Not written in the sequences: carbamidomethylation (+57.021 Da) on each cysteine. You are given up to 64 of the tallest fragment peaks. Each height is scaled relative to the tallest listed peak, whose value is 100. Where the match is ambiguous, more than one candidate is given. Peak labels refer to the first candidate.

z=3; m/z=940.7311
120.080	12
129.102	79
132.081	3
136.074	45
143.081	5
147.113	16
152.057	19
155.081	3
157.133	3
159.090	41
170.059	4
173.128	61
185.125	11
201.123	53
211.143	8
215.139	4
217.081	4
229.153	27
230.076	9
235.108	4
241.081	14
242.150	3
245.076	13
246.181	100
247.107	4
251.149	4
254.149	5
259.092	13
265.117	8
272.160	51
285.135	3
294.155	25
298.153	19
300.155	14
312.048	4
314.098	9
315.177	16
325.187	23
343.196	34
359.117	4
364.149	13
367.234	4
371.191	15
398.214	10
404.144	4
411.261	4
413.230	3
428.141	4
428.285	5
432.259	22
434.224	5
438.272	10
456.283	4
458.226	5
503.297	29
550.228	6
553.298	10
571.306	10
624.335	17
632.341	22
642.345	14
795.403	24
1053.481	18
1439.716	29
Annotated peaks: y2+ (246.181), y3+ (432.259), y4+ (503.297), y5+ (632.341), y6+ (795.403), y8+ (1053.481), b2+ (201.123), b3+ (272.160), b4+ (343.196), b5+ (456.283), b6+ (571.306), b7+ (642.345), y2-NH3+ (229.153), b3-H2O+ (254.149), b4-H2O+ (325.187), b5-H2O+ (438.272), b6-H2O+ (553.298), b7-H2O+ (624.335), a2+ (173.128), a5+ (428.285), int. AA (143.081), int. DE-CO (217.081), int. ND (230.076), int. EE-H2O (241.081), int. DE (245.076), int. EE (259.092), int. ALD (300.155), int. DEN (359.117), int. YEA (364.149), int. AALD (371.191), int. YEAW (550.228), Y immonium (136.074), W immonium (159.090)
Interpretation: SLAALDALNT[Phospho]DDENDEEEYEAWKV 99%
Mods: phosphorylation on T10 | Elemental formula: C117H175N28O51P | Mass error: +0.6 ppm | Intensity explained: 69% | Backbone bonds with an ion: 12 of 23 | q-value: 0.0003 | Observed mass: 2819.171 Da

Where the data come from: The sample was obtained from Homo sapiens. Conditions of this sample: material: cancer cell line. Digest: trypsin. Acquisition was done on Q Exactive Plus.